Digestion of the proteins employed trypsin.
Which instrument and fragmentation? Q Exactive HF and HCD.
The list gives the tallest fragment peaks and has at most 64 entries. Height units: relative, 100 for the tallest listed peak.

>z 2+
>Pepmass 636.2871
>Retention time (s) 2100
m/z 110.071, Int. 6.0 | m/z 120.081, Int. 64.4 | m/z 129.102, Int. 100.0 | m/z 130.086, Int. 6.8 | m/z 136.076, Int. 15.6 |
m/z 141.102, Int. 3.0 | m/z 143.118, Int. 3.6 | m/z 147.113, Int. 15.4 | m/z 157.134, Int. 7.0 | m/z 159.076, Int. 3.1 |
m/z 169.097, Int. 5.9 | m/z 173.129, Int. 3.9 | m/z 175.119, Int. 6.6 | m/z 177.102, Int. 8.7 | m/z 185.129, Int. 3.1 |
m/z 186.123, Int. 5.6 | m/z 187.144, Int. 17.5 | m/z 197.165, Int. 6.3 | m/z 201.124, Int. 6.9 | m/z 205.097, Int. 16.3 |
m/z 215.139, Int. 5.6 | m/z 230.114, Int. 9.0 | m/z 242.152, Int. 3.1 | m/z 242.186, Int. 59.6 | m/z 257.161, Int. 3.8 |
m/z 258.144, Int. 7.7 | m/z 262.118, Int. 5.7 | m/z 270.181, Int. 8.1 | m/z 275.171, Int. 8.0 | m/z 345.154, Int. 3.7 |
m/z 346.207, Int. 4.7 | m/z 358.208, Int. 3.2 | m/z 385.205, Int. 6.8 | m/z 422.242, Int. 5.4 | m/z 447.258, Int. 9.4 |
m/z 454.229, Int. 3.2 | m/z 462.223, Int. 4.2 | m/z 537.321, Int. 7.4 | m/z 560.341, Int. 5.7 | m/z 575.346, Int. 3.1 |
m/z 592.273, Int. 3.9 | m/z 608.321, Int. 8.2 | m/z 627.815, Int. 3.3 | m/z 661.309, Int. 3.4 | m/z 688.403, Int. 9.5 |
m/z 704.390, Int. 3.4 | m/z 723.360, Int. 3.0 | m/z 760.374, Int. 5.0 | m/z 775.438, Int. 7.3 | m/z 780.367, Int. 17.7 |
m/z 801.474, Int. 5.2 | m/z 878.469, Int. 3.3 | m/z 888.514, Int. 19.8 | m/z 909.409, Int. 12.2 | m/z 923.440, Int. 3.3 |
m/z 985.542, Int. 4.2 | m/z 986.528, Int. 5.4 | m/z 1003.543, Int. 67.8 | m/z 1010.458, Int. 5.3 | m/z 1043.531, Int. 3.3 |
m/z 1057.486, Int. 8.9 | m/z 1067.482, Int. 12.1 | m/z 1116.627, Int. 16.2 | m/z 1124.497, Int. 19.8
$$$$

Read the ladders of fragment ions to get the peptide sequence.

The neutral mass calculated from the precursor m/z 636.2871 and charge 2+ is 1270.560 Da.

Reading the y ions from the C-terminus, with water plus a proton (19.018) as the start:
y1 147.113: +128.095 = K
y2 275.171: +128.058 = Q
y3 422.242: +147.071 = F
y4 608.321: +186.079 = W
y6 780.367: +172.046 = a gap that could be D + G
y7 909.409: +129.042 = E
y8 1010.458: +101.049 = T
y9 1067.482: +57.024 = G
y10 1124.497: +57.015 = G
The whole peptide (MH+) lies 147.07 above the last y ion, matching F

b series read N-terminus first; origin at a proton (1.007):
b2 205.097: +204.090 = a gap that could be F + G
b3 262.118: +57.021 = G

Putting the steps together: FGGTE<172.046>WFQK. This is not a full sequence.

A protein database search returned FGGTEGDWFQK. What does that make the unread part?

GD weighs 172.048, for the gap of 172.046.
Calculated mass 1270.562 Da; observed 1270.560 Da.

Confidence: near certain, 99%
Peaks accounted for: 129.102 y1-H2O; 120.081 Imm-F; 1124.497 y10; 780.367 y6; 205.097 b2; 147.113 y1; 909.409 y7; 1067.482 y9; 177.102 a2; 608.321 y4; 275.171 y2; 258.144 y2-NH3; 130.086 y1-NH3; 262.118 b3; 422.242 y3; 1010.458 y8; 257.161 y2-H2O; 345.154 b4-H2O